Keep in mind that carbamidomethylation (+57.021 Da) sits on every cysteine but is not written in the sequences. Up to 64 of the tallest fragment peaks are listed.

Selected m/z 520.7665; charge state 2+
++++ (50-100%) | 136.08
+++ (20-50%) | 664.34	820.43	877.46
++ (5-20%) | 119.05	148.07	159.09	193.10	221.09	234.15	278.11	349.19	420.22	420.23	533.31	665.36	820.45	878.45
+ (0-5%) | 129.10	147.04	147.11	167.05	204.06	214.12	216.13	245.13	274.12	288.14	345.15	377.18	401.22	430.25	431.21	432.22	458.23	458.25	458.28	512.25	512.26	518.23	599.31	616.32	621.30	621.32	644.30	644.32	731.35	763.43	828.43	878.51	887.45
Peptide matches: {"YGGVMLWSK": "99%"}
Modifications: none
Elemental formula: C49H73N11O12S
Theoretical neutral mass: 1039.5161 Da
Matched intensity: 78%
Backbone bonds with an ion: 8 of 8
Precursor neutral mass: 1039.518 Da
Stretches of unproven order: none
Annotated peaks:
129.10  y1-H2O
136.08  immonium Y
147.11  y1
159.09  immonium W
193.10  a2
214.12  GGV internal
216.13  y2-H2O
221.09  b2
234.15  y2
245.13  ML internal
274.12  WS internal
278.11  b3
288.14  GVM internal
349.19  a4
377.18  b4
401.22  GVML internal
420.23  y3
431.21  MLW internal
512.25  p-NH3++
518.23  MLWS internal
533.31  y4
621.30  b6
664.34  y5
665.36  y5 iso1
763.43  y6
820.43  y7
877.46  y8

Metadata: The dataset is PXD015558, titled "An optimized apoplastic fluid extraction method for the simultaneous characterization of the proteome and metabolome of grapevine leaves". The sample comes from Vitis vinifera. Recorded for this sample: material: leaf apoplastic fluid; extract: apoplastic proteins, methanol/ammonium acetate precipitated, in-gel trypsin digest. For digestion, trypsin was used. Tandem mass spectra were obtained on TripleTOF 6600.